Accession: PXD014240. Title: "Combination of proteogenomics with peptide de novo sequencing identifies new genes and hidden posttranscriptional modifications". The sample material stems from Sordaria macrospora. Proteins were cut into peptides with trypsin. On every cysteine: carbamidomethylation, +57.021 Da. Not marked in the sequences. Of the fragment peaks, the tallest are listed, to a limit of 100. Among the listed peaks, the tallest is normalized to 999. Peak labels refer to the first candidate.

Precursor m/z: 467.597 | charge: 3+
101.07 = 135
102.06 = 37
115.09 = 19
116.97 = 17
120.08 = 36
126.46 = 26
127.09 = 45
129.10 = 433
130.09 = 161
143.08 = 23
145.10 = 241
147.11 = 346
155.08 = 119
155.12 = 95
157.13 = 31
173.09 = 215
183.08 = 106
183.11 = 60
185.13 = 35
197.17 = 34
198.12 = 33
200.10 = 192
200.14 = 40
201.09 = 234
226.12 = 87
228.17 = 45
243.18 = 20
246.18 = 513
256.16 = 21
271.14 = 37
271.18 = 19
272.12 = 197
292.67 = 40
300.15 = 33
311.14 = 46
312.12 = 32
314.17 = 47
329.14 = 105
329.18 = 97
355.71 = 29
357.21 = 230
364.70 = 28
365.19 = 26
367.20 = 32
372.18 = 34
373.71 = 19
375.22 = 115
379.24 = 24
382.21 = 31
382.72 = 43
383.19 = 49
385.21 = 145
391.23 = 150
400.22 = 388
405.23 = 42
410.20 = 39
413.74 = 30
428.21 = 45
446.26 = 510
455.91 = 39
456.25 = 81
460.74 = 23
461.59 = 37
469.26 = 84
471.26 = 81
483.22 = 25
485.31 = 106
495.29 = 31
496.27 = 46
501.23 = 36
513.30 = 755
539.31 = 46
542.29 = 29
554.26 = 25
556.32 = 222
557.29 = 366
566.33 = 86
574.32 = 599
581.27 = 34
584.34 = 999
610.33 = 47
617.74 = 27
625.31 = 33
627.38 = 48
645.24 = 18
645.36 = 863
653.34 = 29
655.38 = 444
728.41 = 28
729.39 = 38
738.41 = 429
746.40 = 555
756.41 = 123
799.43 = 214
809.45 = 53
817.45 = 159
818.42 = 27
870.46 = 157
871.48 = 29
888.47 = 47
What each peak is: Imm-Q at 101.07, Imm-E at 102.06, int. AA-CO at 115.09, y1-H2O at 129.10, y1-NH3 at 130.09, int. AA at 143.08, int. AT-CO at 145.10, y1 at 147.11, int. AT-H2O at 155.08, int. AL-CO at 157.13, int. AT at 173.09, int. AE-H2O at 183.08, b2-NH3 at 183.11, int. AL at 185.13, int. AQ at 200.10, b2 at 200.14, int. AE at 201.09, y2-H2O at 228.17, y2 at 246.18, int. ALA at 256.16, int. AQA at 271.14, int. AEA at 272.12, b6++ at 292.67, int. AEV at 300.15, int. QAE-H2O at 311.14, y6-H2O++ at 314.17, int. QAE at 329.14, b3 at 329.18, y3-H2O at 357.21, y7-H2O++ at 364.70, y7-NH3++ at 365.19, y7++ at 373.71, y3 at 375.22, b4-H2O at 382.21, b4-NH3 at 383.19, int. AEAL at 385.21, b4 at 400.22, b9-H2O++ at 405.23, int. QAEV at 428.21, y4 at 446.26, precursor-H2O+++ at 461.59, b10-H2O++ at 469.26, a5 at 485.31, b5-H2O at 495.29, b5-NH3 at 496.27, b5 at 513.30, y5-NH3 at 557.29, b6-H2O at 566.33, y5 at 574.32, b6 at 584.34, y6 at 645.36, b7 at 655.38, b8-H2O at 738.41, y7 at 746.40, y8-H2O at 799.43, b9-H2O at 809.45, y8 at 817.45, y9-H2O at 870.46, y9 at 888.47
Assignment: KAEALAATAQAEVK
Confidence: 0.99
Elemental formula: C60H105N17O21
Monoisotopic mass: 1399.7671 Da
Share of listed intensity explained: 86%
Bond coverage: 12 of 13
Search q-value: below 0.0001
From protein: Nucleoprotein TPR/MLP1 domain-containing protein (SMACR_00642, A0A8S8ZY40)